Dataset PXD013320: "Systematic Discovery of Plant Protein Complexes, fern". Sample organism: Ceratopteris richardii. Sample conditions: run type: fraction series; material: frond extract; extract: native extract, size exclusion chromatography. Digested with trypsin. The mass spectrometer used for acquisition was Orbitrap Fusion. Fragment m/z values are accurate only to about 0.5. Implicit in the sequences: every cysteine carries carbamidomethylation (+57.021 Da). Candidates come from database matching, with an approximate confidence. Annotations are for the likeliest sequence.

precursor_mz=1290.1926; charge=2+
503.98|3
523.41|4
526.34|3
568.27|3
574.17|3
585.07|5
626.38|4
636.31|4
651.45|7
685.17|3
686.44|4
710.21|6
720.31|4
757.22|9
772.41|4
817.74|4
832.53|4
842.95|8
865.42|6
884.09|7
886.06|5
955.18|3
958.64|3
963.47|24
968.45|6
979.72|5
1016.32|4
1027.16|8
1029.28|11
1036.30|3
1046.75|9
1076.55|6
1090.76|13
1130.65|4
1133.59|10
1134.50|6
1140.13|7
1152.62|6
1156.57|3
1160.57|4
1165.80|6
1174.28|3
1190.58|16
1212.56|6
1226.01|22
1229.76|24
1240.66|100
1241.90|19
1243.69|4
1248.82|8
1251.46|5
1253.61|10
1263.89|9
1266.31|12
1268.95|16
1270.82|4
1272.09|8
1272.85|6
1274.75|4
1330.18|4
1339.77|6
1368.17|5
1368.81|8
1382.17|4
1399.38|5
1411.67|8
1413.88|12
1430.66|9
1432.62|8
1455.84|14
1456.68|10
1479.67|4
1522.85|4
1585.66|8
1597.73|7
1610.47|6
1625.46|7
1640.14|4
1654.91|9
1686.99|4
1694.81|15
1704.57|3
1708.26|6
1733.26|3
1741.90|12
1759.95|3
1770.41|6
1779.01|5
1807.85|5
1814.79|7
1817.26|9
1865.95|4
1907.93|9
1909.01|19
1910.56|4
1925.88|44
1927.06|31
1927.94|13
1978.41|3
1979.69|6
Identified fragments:
b6-H2O	523.41
a7	626.38
y8	772.41
y10	958.64
y20++	963.47
y23++	1133.59
y13	1240.66
b14	1339.77
y14	1368.81
y15	1455.84
y15 M+1	1456.68
y17	1654.91
y18	1741.90
b19	1807.85
y20-H2O	1907.93
y20-NH3	1909.01
y20	1925.88
y20 M+1	1927.06
Interpretation: TVGGILLPSSAQSKPQGGEVVAVGDGR [confident, 99%]
Modified residues: none
Monoisotopic mass: 2578.3715 Da
Protein match: 20 kDa chaperonin, chloroplastic (KP509_13G021600, A0A8T2TDX6)
Location: 74-100
Species: Ceratopteris richardii
Observed mass: 2578.371 Da